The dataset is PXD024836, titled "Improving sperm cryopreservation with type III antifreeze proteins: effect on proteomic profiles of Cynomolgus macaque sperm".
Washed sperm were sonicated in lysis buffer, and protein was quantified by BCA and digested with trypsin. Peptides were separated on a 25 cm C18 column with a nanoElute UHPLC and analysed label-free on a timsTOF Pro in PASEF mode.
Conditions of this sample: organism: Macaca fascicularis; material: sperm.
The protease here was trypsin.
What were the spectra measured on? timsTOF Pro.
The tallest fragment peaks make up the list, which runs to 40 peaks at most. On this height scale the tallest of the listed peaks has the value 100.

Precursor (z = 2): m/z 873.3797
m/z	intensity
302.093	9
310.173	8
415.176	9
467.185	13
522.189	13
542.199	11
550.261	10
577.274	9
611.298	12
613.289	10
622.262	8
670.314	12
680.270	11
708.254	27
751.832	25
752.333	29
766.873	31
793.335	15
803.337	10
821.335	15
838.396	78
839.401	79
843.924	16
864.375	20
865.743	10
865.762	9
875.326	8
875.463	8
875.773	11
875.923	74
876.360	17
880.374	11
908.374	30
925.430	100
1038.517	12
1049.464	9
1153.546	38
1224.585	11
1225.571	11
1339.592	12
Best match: GWYDADLSPAGHEEAK, probability 0.99
Formula: C77H108N20O27; Precursor error: -14.0 ppm; Share of listed intensity explained: 65%; Cleavages seen: 9 of 15; Observed mass: 1744.745 Da; Cleavage: one end was not made by the enzyme; Residues whose order the peaks leave open: G1-W2, P9-A10, H12-K16
Ions assigned: y5 (613.289), y6 (670.314), y8 (838.396), y9 (925.430), y10 (1038.517), y11 (1153.546), y11^2+ (577.274), y12 (1224.585), y13 (1339.592), y14^2+ (751.832), b4 (522.189), b6 (708.254), b7 (821.335), b8 (908.374), b7-H2O (803.337), a8 (880.374), p-H2O^2+ (864.375), internal HEEA (467.185), y14^2+ M+1 (752.333), y8 M+1 (839.401)